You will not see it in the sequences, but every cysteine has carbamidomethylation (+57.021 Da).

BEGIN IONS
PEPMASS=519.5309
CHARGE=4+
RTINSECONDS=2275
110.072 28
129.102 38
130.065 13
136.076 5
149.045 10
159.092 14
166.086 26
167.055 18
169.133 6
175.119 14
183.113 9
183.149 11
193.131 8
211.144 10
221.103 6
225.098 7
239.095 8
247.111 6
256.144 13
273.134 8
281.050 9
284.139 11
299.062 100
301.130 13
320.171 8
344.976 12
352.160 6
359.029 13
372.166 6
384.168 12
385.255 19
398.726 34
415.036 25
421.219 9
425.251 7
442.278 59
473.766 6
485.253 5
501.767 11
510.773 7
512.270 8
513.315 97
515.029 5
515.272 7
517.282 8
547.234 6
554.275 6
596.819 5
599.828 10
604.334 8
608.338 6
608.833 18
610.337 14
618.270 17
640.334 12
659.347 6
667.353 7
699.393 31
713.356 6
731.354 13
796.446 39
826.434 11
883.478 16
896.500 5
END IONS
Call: VM[+15.9949]HYALKPVHSPWAGPIR (confidence 0.99)
PTMs: oxidation on M2
Elemental formula: C97H147N27O22S
Intensity explained: 65%
Taxon: Homo sapiens
Neutral mass: 2074.094 Da
Matched peaks: 175.119 y1 | 385.255 y3 | 193.131 y3²⁺ | 442.278 y4 | 513.315 y5 | 699.393 y6 | 796.446 y7 | 398.726 y7²⁺ | 883.478 y8 | 510.773 y9²⁺ | 608.833 y11²⁺ | 610.337 y16³⁺ | 659.347 y17³⁺ | 247.111 b2 | 384.168 b3 | 547.234 b4 | 618.270 b5 | 731.354 b6 | 596.819 b10²⁺ | 640.334 b11²⁺ | 425.251 y4-NH3 | 501.767 y9-H2O²⁺ | 599.828 y11-H2O²⁺ | 183.113 b2-CH4SO | 320.171 b3-CH4SO | 554.275 b5-CH4SO | 667.353 b6-CH4SO | 421.219 b7-H2O²⁺ | 515.029 precursor-H2O⁴⁺ | 515.272 precursor-NH3⁴⁺ | 183.149 int. PI-CO | 211.144 int. PI | 225.098 int. HS | 256.144 int. PW-CO | 273.134 int. HY-CO | 284.139 int. PW | 301.130 int. HY | 372.166 int. HYA | 485.253 int. HYAL | 110.072 H immonium | 136.076 Y immonium | 159.092 W immonium

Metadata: Sample: Homo sapiens. Cleavage enzyme: trypsin. Fragmentation | HCD.